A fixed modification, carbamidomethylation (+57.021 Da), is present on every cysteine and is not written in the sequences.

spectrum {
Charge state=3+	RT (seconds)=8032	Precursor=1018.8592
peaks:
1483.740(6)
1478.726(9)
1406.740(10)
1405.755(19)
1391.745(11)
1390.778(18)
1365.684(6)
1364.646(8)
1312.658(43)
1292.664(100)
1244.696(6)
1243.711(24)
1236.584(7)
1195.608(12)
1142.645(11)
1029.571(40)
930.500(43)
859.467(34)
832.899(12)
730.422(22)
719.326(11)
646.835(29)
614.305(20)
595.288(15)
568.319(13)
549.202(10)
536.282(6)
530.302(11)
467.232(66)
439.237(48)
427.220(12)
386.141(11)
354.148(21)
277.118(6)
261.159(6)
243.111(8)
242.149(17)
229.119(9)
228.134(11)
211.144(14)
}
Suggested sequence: IGGPPNACLDQLQNWFTIVAESLQQVR - very strong
PTMs: only the fixed ones; Monoisotopic mass: 3053.5393 Da; Error: +5.4 ppm; Intensity explained: 32%; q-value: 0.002; Protein: Signal transducer and activator of transcription 1-alpha/beta (STAT1, P42224); Measured neutral mass: 3053.556 Da; Cleavage: one end was not made by the enzyme
Marked peaks:
| m/z | ion |
|---|---|
| 930.500 | y8 |
| 1029.571 | y9 |
| 859.467 | y7 |
| 1243.711 | y11 |
| 730.422 | y6 |
| 1390.778 | y12 |
| 1142.645 | y10 |
| 228.134 | b3 |
| 530.302 | y4 |
| 1478.726 | b14 |
| 1364.646 | b13 |
| 1236.584 | b12 |
| 1365.684 | y23 2+ |
| 536.282 | b6 |

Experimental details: Biological source: Homo sapiens. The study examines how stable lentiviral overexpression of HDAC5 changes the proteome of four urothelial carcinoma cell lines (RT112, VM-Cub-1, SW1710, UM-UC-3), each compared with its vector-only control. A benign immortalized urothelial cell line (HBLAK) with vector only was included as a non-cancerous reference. Conditions of this sample: strain: SW1710; material: cultured cells; genotype: empty vector control; health: urothelial carcinoma; medium: DMEM GlutaMAX with 10% fetal calf serum. Protease: trypsin. MS2 spectra: HCD, acquired on Q Exactive.